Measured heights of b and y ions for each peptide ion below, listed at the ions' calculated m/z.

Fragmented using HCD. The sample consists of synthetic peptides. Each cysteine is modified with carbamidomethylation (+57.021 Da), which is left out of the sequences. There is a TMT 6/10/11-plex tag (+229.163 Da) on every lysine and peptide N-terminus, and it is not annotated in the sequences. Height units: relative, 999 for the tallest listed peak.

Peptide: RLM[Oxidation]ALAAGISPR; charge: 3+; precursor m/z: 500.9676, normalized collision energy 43
175.119	768	y1
180.106	19	y3++
193.639	672	b1++
236.648	19	y4++
250.181	135	b2++
272.172	653	y2
300.677	19	y6++
323.699	154	b3++
359.204	653	y3
386.271	154	b1
415.760	173	b5++
451.278	230	b6++
472.288	211	y4
486.797	154	b7++
499.355	19	b2
515.307	365	b8++
529.309	999	y5
600.346	941	y6
671.383	845	y7
784.468	192	y8
855.505	115	y9
1029.608	77	b8

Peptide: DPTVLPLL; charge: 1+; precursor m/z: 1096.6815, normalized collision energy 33
245.186	10	y2
342.239	110	y3
345.197	559	b1
442.250	40	b2
455.323	50	y4
543.298	300	b3
642.366	999	b4
752.492	30	y7
755.450	979	b5
852.503	30	b6
965.587	50	b7

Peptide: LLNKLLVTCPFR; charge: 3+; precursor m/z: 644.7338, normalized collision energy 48
175.119	490	y1
322.187	10	y2
343.254	999	b1
419.240	170	y3
456.338	160	b2
464.323	360	b4++
520.865	360	b5++
570.381	100	b3
579.271	60	y4
626.941	80	b7++
677.465	20	b8++
680.318	80	y5
779.387	70	y6
795.474	30	y11++
892.471	70	y7
1005.555	60	y8

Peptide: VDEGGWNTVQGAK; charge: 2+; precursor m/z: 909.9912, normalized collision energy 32
329.239	450	b1
376.276	629	y1
444.266	999	b2
447.313	230	y2
504.334	779	y3
573.308	430	b3
630.330	190	b4
632.393	759	y4
687.351	290	b5
688.362	90	y11++
731.461	290	y5
832.509	240	y6
873.430	260	b6
946.552	300	y7
987.473	330	b7
1088.521	310	b8
1132.631	100	y8
1187.589	300	b9
1189.653	120	y9
1246.674	230	y10
1315.648	240	b10
1372.669	100	b11
1375.717	260	y11
1443.707	140	b12
1490.744	210	y12

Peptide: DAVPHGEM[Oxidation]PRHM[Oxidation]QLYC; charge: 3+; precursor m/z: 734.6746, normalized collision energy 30
179.048	999	y1
342.112	742	y2
345.197	175	b1
375.211	297	b5++
403.722	189	b6++
416.234	175	b2
455.196	67	y3
468.243	297	b7++
515.303	945	b3
541.761	283	b8++
668.337	108	b10++
727.305	67	y11++
736.867	229	b11++
749.414	189	b5
874.414	175	b13++
930.956	202	b14++
935.478	54	b7
1012.488	162	b15++
1120.503	54	y8

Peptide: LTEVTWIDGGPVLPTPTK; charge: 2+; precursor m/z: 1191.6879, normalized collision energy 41
343.254	320	b1
376.276	350	y1
444.302	230	b2
477.323	90	y2
573.345	889	b3
574.376	999	y3
672.413	430	b4
675.424	90	y4
772.477	460	y5
773.461	569	b5
885.561	100	y6
959.540	140	b6
1072.624	50	b7
1081.682	20	y8
1187.651	80	b8
1195.725	10	y10
1244.672	20	b9
1301.694	60	b10

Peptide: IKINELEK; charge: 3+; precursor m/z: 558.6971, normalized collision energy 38
343.254	310	b1
350.760	639	b2++
376.276	549	y1
407.302	340	b3++
464.323	509	b4++
505.318	549	y2
528.845	999	b5++
585.387	420	b6++
618.402	470	y3
649.908	400	b7++
666.419	589	y7++
700.512	60	b2
747.445	260	y4
813.596	20	b3
861.488	320	y5
927.639	40	b4
974.572	150	y6
1056.682	60	b5
1169.766	30	b6
1298.808	30	b7

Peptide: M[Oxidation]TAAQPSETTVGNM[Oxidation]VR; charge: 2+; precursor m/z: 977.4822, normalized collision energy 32
175.119	250	y1
377.206	375	b1
478.253	125	b2
549.290	250	b3
620.328	375	b4
748.386	999	b5
893.451	125	y8
1206.578	999	y11
1334.637	125	y12
1405.674	250	y13
1476.711	250	y14
1577.759	125	y15